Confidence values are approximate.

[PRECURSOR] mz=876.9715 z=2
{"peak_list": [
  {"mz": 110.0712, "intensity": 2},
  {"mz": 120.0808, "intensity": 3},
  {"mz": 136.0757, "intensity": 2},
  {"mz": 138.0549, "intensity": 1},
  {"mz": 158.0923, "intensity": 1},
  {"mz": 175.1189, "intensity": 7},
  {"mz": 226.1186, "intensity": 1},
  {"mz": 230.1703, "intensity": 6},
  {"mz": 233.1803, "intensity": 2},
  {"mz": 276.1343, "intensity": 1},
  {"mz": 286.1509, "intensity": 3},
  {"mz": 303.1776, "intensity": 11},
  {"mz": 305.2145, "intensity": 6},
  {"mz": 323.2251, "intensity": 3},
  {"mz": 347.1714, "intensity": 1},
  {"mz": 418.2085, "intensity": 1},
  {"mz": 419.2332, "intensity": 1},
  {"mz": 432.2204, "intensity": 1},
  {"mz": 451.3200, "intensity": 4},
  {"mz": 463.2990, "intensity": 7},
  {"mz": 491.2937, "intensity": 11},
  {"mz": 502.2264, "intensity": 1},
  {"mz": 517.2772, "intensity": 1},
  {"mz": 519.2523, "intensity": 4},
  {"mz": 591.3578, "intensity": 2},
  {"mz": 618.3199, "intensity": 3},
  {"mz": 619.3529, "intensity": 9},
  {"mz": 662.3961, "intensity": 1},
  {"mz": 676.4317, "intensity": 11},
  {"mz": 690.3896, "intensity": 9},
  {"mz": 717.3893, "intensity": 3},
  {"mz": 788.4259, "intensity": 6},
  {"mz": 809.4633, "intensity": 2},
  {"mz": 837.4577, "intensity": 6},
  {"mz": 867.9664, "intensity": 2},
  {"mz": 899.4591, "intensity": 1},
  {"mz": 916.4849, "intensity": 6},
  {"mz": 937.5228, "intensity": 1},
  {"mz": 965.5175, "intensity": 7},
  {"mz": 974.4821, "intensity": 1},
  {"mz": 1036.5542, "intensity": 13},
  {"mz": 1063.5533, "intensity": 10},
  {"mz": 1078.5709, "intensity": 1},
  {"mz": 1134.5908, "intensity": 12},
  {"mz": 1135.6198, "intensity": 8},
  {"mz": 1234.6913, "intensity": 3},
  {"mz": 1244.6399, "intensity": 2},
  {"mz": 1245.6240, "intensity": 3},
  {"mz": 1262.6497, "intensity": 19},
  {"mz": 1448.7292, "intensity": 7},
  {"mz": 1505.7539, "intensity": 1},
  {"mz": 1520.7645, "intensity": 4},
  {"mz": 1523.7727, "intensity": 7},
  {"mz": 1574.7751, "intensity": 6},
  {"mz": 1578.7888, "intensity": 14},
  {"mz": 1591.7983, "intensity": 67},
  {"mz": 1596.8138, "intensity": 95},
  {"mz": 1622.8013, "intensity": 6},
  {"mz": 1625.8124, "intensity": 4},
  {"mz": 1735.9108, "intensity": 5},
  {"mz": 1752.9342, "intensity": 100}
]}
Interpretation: [+304.2071]-WQAFQAVVSEQR
P(correct): 0.99
Mods: a TMTpro tag on the N-terminus
Molecular formula: C73[13C]7H122N20[15N]2O22
Calculated monoisotopic mass: 1751.9280 Da
Precursor mass error: +0.3 ppm
Bond coverage: 11 of 11
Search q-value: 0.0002
Measured neutral mass: 1751.928 Da
Order not shown by the fragments: none
Fragment matches: 175.12 (y1), 303.18 (y2), 432.22 (y3), 519.25 (y4), 618.32 (y5), 717.39 (y6), 788.43 (y7), 916.48 (y8), 1063.55 (y9), 1134.59 (y10), 1262.65 (y11), 491.29 (b1), 619.35 (b2), 690.39 (b3), 837.46 (b4), 965.52 (b5), 1036.55 (b6), 1135.62 (b7), 1234.69 (b8), 158.09 (y1-NH3), 286.15 (y2-NH3), 502.23 (y4-NH3), 899.46 (y8-NH3), 1244.64 (y11-H2O), 1245.62 (y11-NH3), 463.30 (a1), 591.36 (a2), 662.40 (a3), 809.46 (a4), 937.52 (a5), 867.97 (parent-H2O^2+), 1752.93 (parent), 347.17 (int. QAF), 418.21 (int. AFQA), 120.08 (imm. F), 305.21 (intact tag)

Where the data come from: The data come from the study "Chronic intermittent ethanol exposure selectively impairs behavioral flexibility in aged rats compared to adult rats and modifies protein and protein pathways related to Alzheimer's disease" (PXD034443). The material is from Rattus norvegicus. Experimental condition: material: hippocampus; time: young adult (8 weeks old at start); tmt mix: ethanol gavage and water gavage rats; fraction: 12. Digestion of the proteins employed trypsin. Mass spectrometer used: Q Exactive HF.